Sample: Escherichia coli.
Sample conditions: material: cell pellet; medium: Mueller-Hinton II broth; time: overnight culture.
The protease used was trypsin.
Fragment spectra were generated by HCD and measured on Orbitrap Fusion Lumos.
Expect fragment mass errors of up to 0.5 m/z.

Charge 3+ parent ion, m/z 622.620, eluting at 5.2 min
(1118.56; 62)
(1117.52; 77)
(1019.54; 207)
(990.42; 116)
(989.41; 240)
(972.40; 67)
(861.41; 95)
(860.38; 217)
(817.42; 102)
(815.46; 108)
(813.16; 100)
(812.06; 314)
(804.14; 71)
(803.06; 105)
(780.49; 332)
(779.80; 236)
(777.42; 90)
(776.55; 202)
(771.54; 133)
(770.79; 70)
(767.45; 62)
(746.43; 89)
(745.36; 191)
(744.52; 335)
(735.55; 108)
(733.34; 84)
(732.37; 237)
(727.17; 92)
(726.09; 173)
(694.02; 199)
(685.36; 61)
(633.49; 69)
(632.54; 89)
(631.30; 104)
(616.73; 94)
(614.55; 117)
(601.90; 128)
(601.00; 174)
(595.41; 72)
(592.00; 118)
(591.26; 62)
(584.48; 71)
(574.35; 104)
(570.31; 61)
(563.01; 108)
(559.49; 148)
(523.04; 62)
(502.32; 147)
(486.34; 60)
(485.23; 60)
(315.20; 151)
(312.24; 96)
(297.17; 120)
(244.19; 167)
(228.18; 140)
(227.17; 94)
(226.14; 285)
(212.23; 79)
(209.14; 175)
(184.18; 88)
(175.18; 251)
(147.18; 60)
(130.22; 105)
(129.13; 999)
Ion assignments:
175.18	y1
312.24	y2
502.32	y3
631.30	y4
732.37	y5
860.38	y6
989.41	y7
1117.52	y8
559.49	y8^2
726.09	y11^2
776.55	y12^2
812.06	y13^2
244.19	b2
315.20	b3
485.23	y3-NH3
972.40	y7-NH3
486.34	y7-H2O^2
767.45	y12-H2O^2
803.06	y13-H2O^2
226.14	b2-H2O
297.17	b3-H2O
574.35	a6
616.73	precursor-H2O^3
733.34	y5 M+1
861.41	y6 M+1
990.42	y7 M+1
1118.56	y8 M+1
Possible identities:
1. DKATGEM(ox)KEQTEW(kyn)HR	90%
Modified residues: oxidation on M7 and oxidation to kynurenine on W13
Cleavages seen: 11 of 14
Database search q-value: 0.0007
Protein: Single-stranded DNA-binding protein (ssb, P0AGE2)